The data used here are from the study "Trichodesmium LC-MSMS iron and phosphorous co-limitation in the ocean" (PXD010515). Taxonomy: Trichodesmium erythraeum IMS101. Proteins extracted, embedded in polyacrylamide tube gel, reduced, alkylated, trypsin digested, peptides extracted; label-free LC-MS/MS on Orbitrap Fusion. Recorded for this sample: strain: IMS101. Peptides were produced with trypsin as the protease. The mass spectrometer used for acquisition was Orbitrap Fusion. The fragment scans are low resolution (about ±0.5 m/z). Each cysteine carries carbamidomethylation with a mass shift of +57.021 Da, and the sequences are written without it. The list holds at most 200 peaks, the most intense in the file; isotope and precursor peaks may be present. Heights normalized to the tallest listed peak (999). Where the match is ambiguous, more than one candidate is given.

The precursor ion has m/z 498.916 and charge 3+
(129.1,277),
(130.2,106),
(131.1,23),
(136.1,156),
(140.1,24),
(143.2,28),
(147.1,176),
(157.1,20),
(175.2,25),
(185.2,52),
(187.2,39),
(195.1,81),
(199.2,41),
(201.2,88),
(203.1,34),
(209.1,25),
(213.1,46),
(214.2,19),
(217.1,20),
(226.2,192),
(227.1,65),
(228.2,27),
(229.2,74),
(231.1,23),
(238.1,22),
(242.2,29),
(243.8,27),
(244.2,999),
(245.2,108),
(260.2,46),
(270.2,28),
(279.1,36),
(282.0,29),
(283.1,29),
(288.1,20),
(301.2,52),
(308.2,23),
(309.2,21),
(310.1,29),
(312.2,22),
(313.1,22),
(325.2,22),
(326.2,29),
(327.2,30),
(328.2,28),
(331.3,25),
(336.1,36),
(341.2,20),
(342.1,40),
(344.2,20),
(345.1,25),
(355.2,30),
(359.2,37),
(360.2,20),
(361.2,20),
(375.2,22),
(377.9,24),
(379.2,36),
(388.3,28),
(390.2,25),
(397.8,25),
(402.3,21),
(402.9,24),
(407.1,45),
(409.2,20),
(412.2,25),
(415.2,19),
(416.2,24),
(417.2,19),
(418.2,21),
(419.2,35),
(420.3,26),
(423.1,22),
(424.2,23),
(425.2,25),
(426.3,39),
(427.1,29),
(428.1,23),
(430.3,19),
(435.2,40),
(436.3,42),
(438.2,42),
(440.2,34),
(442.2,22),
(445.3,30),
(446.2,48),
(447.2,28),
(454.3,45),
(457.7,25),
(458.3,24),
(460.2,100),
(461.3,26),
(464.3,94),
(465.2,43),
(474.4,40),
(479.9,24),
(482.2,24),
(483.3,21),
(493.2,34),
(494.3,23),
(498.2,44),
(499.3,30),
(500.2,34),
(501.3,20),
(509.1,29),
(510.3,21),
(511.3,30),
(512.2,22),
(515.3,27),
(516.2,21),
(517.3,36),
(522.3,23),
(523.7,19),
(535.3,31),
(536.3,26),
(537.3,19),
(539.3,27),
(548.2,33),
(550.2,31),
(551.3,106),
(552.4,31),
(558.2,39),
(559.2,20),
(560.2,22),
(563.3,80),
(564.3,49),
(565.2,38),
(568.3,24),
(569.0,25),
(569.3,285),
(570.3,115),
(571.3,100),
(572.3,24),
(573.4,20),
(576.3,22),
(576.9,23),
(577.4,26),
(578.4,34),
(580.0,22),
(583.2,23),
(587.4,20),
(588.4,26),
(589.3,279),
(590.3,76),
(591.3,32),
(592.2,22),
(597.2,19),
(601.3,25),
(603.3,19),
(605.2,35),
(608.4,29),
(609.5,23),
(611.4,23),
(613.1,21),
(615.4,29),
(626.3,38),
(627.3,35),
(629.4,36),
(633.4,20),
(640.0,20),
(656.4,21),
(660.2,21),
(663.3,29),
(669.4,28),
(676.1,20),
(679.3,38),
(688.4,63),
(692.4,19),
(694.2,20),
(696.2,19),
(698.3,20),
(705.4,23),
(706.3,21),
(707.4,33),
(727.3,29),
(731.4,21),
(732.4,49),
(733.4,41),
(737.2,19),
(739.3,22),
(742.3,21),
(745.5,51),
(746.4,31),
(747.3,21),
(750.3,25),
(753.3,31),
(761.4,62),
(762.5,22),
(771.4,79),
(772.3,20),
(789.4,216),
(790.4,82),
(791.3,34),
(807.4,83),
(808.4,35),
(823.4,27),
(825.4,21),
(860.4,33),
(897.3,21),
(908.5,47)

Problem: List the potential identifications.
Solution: ETLKDYGVETDPK 0.99

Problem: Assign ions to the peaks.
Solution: 129.1 [y1-H2O+], 136.1 [imm Y], 147.1 [y1+], 226.2 [y2-H2O+], 231.1 [b2+], 244.2 [y2+], 344.2 [b3+], 359.2 [y3+], 460.2 [y4+], 461.3 [y4+ isotope], 587.4 [b5+], 589.3 [y5+], 590.3 [y5+ isotope], 688.4 [y6+], 789.4 [b7-H2O+], 790.4 [b7-H2O+ isotope], 807.4 [b7+], 808.4 [b7+ isotope], 908.5 [y8+]

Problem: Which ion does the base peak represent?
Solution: That's y2+ at m/z 244.2, in other words the last 2 residues (PK), charge 1+.

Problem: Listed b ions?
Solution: b2, b3, b5 and b7.

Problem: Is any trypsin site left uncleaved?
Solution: 1 skipped, after K4.